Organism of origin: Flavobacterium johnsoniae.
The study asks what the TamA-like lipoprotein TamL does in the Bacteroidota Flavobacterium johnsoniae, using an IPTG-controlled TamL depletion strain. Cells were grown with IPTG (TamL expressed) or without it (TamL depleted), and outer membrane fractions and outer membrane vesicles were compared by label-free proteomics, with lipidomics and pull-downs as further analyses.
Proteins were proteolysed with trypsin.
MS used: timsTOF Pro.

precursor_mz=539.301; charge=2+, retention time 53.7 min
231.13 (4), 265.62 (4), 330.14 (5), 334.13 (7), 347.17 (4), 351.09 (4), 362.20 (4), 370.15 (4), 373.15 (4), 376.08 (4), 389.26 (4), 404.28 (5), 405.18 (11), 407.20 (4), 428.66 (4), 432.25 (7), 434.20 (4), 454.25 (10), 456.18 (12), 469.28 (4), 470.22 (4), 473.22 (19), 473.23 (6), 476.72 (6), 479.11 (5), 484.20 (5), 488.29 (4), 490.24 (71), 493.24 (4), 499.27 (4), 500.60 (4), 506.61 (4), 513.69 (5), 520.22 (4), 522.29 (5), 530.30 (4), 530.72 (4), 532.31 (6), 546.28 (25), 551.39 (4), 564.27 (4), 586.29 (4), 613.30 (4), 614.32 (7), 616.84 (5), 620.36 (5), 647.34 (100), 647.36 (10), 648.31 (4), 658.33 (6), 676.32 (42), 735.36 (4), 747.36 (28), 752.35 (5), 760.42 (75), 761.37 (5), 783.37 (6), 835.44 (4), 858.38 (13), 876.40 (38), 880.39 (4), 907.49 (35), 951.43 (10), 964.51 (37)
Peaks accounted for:
y4 432.25
y5 546.28
y6 647.34
y7 760.42
y8 907.49
y8++ 454.25
y9 964.51
b5 532.31
prec-H2O++ 530.30
Proposed peptide: LGFLTNGEVK, probability 99%
Mods: none; Elemental formula: C49H80N12O15; Matched intensity: 40%; From protein: Hypothetical lipoprotein (Fjoh_2621, A5FGL7); Neutral mass: 1076.587 Da; Order taken from the database: G7-K10